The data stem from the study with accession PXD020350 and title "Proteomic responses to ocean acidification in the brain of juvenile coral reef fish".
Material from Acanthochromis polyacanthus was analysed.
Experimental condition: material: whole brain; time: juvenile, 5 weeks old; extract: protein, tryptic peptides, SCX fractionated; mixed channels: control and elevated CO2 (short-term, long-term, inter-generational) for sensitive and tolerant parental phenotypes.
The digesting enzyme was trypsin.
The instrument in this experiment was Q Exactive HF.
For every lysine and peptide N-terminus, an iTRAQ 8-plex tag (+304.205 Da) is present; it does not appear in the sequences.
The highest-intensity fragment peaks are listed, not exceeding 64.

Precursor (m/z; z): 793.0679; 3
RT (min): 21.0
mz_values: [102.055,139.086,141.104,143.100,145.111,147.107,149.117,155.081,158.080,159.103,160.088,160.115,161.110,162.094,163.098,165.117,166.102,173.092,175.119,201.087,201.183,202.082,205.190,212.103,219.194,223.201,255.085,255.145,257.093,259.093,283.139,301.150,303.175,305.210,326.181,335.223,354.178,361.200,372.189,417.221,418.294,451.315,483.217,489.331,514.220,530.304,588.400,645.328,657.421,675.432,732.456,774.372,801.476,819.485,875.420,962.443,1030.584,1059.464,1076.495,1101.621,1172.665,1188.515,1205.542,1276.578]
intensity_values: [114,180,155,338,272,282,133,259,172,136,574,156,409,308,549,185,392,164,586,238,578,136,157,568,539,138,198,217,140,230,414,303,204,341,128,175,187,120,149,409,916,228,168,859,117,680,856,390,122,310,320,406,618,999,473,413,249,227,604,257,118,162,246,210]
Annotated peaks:
* 102.055 = E immonium
* 155.081 = PG internal
* 173.092 = AE-CO internal
* 175.119 = y1
* 201.087 = AE internal
* 202.082 = NS internal
* 212.103 = PGG internal
* 283.139 = PGGA internal
* 303.175 = y2
* 305.210 = tag ion
* 354.178 = PGGAA internal
* 417.221 = y3
* 418.294 = b1
* 483.217 = PGGAAE internal
* 489.331 = b2
* 530.304 = y4
* 588.400 = b3
* 645.328 = y5
* 657.421 = b4-H2O
* 675.432 = b4
* 732.456 = b5
* 774.372 = y6
* 801.476 = b6-H2O
* 819.485 = b6
* 875.420 = y7
* 962.443 = y8
* 1030.584 = b9
* 1059.464 = y9-NH3
* 1076.495 = y9
* 1101.621 = b10
* 1172.665 = b11
* 1188.515 = y10-NH3
* 1205.542 = y10
* 1276.578 = y11
Peptide: LAVSGSPGGAAENSTEDLNQR
ID confidence: near certain
Other contenders: -
Modified residues: only the fixed ones | Theoretical neutral mass: 2376.1824 Da | Mass error: -0.2 ppm | Matched intensity: 63% | Protein match: Glutaredoxin 3 (A0A3Q1FIE8) | Protein positions: 106-126 | Order not shown by the fragments: P7-G9